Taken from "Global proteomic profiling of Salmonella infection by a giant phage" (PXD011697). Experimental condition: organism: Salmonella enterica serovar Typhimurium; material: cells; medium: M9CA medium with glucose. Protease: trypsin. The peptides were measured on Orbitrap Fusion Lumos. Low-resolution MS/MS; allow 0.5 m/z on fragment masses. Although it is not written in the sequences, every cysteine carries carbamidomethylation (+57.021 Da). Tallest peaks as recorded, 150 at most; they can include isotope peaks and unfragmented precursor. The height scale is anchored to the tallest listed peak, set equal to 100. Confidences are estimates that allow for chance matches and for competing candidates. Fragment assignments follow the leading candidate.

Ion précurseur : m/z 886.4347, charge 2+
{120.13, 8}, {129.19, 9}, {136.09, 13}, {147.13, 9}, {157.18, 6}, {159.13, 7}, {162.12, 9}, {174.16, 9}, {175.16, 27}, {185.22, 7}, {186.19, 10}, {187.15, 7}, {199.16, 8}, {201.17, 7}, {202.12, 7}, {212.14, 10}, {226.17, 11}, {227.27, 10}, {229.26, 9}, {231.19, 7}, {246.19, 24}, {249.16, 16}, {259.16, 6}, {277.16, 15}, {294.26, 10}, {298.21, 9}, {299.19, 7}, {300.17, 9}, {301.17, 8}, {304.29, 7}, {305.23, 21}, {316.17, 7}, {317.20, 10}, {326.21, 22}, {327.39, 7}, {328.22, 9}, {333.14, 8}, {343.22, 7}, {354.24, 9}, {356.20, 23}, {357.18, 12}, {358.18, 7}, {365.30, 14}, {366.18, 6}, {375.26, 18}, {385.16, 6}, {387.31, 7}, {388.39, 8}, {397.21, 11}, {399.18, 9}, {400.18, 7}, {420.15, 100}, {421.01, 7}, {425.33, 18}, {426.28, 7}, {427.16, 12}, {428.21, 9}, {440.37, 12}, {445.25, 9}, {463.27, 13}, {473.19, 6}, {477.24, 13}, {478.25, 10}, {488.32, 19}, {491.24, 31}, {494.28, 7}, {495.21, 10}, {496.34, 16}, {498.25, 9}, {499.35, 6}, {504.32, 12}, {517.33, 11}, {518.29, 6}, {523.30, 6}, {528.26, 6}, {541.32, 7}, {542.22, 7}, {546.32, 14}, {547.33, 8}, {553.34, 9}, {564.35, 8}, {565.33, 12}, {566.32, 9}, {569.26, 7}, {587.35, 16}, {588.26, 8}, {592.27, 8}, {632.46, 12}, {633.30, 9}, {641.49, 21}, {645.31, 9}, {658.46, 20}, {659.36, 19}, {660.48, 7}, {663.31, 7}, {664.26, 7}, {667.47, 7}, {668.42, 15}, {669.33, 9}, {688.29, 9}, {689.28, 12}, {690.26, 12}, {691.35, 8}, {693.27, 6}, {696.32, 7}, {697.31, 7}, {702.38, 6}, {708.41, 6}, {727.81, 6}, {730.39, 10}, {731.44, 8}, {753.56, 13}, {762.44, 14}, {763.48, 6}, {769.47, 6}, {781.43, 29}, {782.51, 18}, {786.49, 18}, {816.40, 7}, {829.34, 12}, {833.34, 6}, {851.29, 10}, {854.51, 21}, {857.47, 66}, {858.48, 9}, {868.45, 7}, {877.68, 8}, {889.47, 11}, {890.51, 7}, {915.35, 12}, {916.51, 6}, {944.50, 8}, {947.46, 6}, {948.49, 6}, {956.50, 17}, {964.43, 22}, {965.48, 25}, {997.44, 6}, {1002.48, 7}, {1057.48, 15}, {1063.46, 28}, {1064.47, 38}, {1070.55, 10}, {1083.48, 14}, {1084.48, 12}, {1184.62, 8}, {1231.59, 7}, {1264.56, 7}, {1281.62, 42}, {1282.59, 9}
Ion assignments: y1 (175.16), y2 (246.19), y3 (375.26), y4 (488.32), y5 (587.35), y6 (658.46), y7 (786.49), y8 (857.47), y9 (956.50), y10 (1070.55), y11 (1184.62), y12 (1281.62), b2 (305.23), b3 (420.15), b4 (491.24), b5 (588.26), b6 (702.38), b7 (816.40), b8 (915.35), y1-H2O (157.18), y7-NH3 (769.47), b4-H2O (473.19), a1 (162.12), a2 (277.16), a4 (463.27), y12^2+ or y6-NH3 (641.49), parent-H2O^2+ (877.68), imm Y (136.09), b3 isotope (421.01), y8 isotope (858.48), b8 isotope (916.51), y12 isotope (1282.59)
Top hit: [+26.0157]-YDDAPNNVAQAVIEAR
Conf.: 0.90
Runners-up: none found
Modified residues: an acetaldehyde adduct on the N-terminus; Calculated mass: 1770.8537 Da; Intensity explained: 33%; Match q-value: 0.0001; Precursor neutral mass: 1770.855 Da